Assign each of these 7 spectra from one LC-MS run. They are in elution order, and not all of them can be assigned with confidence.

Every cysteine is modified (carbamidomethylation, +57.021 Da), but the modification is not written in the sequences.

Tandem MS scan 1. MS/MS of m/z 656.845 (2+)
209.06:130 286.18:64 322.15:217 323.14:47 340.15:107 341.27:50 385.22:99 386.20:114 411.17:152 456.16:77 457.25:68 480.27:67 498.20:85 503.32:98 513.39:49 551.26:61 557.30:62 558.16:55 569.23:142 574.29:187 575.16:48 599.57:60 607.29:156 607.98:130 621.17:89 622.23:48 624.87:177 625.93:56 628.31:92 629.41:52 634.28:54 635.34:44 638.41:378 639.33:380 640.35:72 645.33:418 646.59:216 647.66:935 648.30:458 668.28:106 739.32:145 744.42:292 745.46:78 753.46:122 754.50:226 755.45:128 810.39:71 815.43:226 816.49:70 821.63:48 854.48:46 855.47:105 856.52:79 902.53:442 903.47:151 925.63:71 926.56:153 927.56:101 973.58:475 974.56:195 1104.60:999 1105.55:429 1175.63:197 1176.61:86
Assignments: 1104.60 y12, 647.66 parent-H2O^2+, 973.58 y11, 902.53 y10, 1105.55 y12 isotope, 645.33 y7, 744.42 y8, 815.43 y9, 322.15 b3-H2O, 1175.63 y13, 974.56 y11 isotope, 574.29 y6, 411.17 b4, 903.47 y10 isotope, 739.32 b8, 569.23 b6, 209.06 b2, 340.15 b3, 668.28 b7, 503.32 y5, 628.31 y7-NH3, 1176.61 y13 isotope, 498.20 b5, 745.46 y8 isotope, 810.39 b9, 816.49 y9 isotope, 480.27 b5-H2O, 557.30 y6-NH3, 551.26 b6-H2O, 575.16 y6 isotope
ID: HAMASAVAASAAVR (secure, 99%)
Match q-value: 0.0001 | Precursor neutral mass: 1311.675 Da

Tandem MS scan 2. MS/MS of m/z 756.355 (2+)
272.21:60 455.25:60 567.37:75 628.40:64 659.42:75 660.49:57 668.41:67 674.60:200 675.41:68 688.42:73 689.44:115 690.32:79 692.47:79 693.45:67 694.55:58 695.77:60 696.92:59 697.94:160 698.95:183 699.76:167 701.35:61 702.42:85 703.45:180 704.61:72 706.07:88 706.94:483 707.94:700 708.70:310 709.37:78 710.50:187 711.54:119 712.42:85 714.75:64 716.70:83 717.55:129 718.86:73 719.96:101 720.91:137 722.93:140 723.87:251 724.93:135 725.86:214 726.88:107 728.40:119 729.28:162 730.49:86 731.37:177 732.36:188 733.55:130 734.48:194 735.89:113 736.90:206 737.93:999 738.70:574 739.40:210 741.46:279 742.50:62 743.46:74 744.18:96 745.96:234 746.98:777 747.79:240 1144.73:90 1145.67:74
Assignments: 746.98 parent-H2O^2+, 455.25 y4-H2O
ID: HSCAHIMAMAVQR (uncertain, 60%) / something unlisted (uncertain, 40%)
Precursor neutral mass: 1510.695 Da

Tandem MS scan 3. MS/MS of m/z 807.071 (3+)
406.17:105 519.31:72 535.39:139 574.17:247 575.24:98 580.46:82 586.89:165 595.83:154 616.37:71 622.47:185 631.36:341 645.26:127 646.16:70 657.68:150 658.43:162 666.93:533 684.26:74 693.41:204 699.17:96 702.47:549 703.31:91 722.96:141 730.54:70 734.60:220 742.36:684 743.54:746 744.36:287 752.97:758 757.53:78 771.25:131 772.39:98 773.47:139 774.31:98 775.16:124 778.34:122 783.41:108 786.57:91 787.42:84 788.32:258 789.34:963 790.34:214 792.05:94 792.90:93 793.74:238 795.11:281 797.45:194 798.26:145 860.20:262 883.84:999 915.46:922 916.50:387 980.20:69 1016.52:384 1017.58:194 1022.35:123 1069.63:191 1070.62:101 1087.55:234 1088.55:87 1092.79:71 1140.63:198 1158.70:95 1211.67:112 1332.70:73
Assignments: 915.46 y10, 752.97 b18^2+, 702.47 b17^2+, 666.93 b16^2+, 916.50 y10 isotope, 1016.52 y11, 631.36 b15^2+, 1087.55 y12, 693.41 b8 or b17-H2O^2+, 1140.63 y13-H2O, 1017.58 y11 isotope, 1069.63 y12-H2O, 622.47 b15-H2O^2+, 586.89 b14-H2O^2+, 595.83 b14^2+, 1022.35 b12, 1070.62 y12-H2O isotope, 1158.70 y13, 1088.55 y12 isotope, 1332.70 b16, 1092.79 b26-H2O^2+, 980.20 b23^2+
ID: TPASAAHGGASNPAAAATPQSAATAAAK (probable, 90%)
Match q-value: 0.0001 | Precursor neutral mass: 2418.191 Da

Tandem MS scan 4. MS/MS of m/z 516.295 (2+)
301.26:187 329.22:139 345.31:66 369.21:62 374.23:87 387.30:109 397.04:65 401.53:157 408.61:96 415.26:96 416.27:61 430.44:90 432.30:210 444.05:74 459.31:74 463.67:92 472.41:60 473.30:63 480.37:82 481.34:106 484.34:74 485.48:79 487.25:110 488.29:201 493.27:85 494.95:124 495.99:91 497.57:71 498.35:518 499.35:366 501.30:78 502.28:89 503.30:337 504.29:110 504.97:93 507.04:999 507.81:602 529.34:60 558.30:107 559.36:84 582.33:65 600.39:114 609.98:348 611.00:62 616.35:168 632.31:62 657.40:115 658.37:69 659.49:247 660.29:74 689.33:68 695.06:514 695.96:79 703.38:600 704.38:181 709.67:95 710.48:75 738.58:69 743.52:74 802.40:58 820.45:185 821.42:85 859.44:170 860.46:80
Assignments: 507.04 parent-H2O^2+, 703.38 y7, 503.30 y5, 432.30 y4, 301.26 a4, 704.38 y7 isotope, 859.44 y9, 616.35 y6, 329.22 b4, 600.39 b7, 504.29 y5 isotope, 415.26 y4-NH3, 430.44 y9^2+, 860.46 y9 isotope, 501.30 a6, 345.31 y3, 582.33 b7-H2O, 416.27 b5, 529.34 b6, 802.40 y8
ID: ATGVSLASVAR (secure, 99%)
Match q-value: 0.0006 | Precursor neutral mass: 1030.575 Da

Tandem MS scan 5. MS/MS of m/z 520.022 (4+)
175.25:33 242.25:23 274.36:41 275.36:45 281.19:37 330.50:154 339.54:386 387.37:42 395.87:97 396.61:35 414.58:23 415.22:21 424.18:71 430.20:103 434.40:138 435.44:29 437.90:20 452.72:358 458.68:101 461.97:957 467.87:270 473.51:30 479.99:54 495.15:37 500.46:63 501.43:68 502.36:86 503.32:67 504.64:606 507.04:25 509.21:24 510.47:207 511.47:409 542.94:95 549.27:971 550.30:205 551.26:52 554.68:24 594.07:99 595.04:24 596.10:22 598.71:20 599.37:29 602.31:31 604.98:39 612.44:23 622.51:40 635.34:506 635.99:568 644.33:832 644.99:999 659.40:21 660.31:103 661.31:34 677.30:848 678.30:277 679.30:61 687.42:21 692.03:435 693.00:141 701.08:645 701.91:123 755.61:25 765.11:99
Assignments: 549.27 y4, 677.30 y5, 644.33 b11^2+, 701.08 b12^2+, 635.34 b5, 692.03 b12-H2O^2+, 678.30 y5 isotope, 467.87 b12^3+, 510.47 b13^3+, 550.30 y4 isotope, 434.40 y3, 430.20 b11^3+, 660.31 y5-NH3, 765.11 b13^2+, 594.07 b10^2+, 395.87 y6^2+, 661.31 y5-NH3 isotope, 175.25 y1, 435.44 y3 isotope, 242.25 b2
ID: LKQQHFFVSATIQDCVR (secure, 99%)
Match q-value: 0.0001 | Precursor neutral mass: 2076.059 Da

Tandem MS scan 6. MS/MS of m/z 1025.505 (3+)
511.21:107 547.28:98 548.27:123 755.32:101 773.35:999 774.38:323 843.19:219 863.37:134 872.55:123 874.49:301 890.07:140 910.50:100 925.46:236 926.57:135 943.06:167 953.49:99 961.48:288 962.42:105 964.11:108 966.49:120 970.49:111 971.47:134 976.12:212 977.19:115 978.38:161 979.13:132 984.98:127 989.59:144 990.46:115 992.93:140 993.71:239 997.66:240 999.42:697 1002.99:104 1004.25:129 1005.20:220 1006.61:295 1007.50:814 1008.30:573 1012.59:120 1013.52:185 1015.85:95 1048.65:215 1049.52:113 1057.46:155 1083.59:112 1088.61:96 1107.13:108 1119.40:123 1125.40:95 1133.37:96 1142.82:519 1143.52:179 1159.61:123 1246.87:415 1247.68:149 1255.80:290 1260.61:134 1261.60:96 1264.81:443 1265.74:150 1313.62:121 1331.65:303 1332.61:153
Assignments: 773.35 y8, 999.42 b12-H2O, 1142.82 b28-H2O^2+, 1264.81 y30^2+, 774.38 y8 isotope, 1331.65 b16, 874.49 y9, 961.48 y10, 1005.20 b25-H2O^2+, 1048.65 y11 or b26-H2O^2+, 943.06 b23^2+, 1332.61 y15, 1260.61 b15, 548.27 y5, 1119.40 y12, 872.55 y20^2+, 1159.61 b14, 1313.62 b16-H2O, 962.42 y10 isotope, 547.28 b6, 1088.61 b13, 1261.60 y14
ID: ASTSSIPTSAGGAATAPSGVAAAAASSTPGASANTR (probable, 90%)
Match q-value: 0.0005 | Precursor neutral mass: 3073.493 Da

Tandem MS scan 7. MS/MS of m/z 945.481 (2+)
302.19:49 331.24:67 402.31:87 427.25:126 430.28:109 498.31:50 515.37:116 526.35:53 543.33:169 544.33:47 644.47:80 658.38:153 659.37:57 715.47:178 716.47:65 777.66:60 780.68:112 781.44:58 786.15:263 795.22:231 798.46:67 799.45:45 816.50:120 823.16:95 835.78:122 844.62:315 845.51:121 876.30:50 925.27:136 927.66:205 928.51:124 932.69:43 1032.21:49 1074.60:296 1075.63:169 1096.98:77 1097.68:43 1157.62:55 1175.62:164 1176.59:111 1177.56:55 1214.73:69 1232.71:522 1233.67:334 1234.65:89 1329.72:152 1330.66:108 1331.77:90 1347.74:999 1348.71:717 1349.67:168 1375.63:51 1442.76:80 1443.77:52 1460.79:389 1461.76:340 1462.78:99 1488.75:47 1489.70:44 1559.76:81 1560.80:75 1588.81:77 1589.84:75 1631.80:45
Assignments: 1347.74 y13, 1348.71 y13 isotope, 1232.71 y12, 1460.79 y14, 1461.76 y14 isotope, 1233.67 y12 isotope, 844.62 y8 or y16^2+, 1074.60 y10, 786.15 y15-H2O^2+, 795.22 y15^2+, 715.47 y7 or b7, 1075.63 y10 isotope, 543.33 b5, 1175.62 y11 or b11, 658.38 b6, 1329.72 y13-H2O, 816.50 b8, 515.37 y5, 430.28 b4, 402.31 y4, 1559.76 b15, 644.47 y6, 1442.76 y14-H2O, 1588.81 y15, 1589.84 y15 isotope, 1560.80 b15 isotope, 1214.73 y12-H2O, 331.24 y3, 798.46 b8-H2O, 659.37 b6 isotope, 526.35 b5-NH3, 1375.63 b13, 498.31 y5-NH3, 302.19 b3, 1488.75 b14, 544.33 b5 isotope, 1489.70 b14 isotope
ID: MAVQIDGTETEAELAAIK (secure, 99%)
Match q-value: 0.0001 | Precursor neutral mass: 1888.947 Da

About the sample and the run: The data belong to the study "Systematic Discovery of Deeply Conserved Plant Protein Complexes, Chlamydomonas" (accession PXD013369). The sample material stems from Chlamydomonas reinhardtii. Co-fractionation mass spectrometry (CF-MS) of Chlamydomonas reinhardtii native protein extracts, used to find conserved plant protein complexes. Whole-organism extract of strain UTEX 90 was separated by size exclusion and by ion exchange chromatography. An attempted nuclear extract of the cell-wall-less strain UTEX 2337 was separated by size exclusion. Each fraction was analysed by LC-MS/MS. Recorded for this sample: run type: fraction series; material: whole cells; fraction: 50. Proteins were proteolysed with trypsin. The fragmentation method was CID. Fragment tolerance: 0.5 m/z.